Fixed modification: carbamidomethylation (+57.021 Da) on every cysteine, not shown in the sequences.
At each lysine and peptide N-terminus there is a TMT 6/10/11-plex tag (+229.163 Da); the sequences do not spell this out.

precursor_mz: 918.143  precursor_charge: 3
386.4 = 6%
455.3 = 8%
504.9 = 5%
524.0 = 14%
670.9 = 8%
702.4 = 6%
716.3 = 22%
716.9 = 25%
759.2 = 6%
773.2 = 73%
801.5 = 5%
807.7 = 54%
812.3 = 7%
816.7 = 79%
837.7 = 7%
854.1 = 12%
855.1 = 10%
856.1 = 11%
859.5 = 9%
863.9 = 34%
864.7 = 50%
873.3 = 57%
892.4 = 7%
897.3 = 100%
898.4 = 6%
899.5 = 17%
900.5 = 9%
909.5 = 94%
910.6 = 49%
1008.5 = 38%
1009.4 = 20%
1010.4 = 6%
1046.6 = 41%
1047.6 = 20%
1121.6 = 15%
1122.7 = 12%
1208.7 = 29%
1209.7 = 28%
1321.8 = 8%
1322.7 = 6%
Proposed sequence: DRAEVVFPCQLSIVPSCIYNR (confidence 90%)
Elemental formula: C118[13C]4H195N32[15N]O35S2; Bonds covered: 8 of 20; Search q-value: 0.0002; Protein match: Eukaryotic translation initiation factor 5B (PAPYR_201, A0ABQ8UV46); Protein positions: 866-886; Measured neutral mass: 2751.407 Da
What each peak is:
y7^2+ 455.3
y8^2+ 504.9
b7^2+ 524.0
b10^2+ or y12-H2O^2+ 716.3
b11^2+ 773.2
b12-H2O^2+ 807.7
y6 812.3
b12^2+ 816.7
y14^2+ 854.1
b13^2+ 873.3
y7-NH3 892.4
b6 899.5
b6 M+1 900.5
y7 909.5
y7 M+1 910.6
y8 1008.5
y8 M+1 1009.4
b7 1046.6
b7 M+1 1047.6
y9 1121.6
y9 M+1 1122.7
y10 1208.7
y10 M+1 1209.7
y11 1321.8
y11 M+1 1322.7

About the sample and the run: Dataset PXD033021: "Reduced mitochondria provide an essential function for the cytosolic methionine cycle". Sample source (organism): Paratrimastix pyriformis. Experimental condition: material: cells; tmt channels: differential centrifugation subcellular fractions (LOPIT). Protease for the digest: trypsin. The fragmentation method was CID, and the measurements were made on Orbitrap Fusion. Fragment m/z values are accurate only to about 0.5.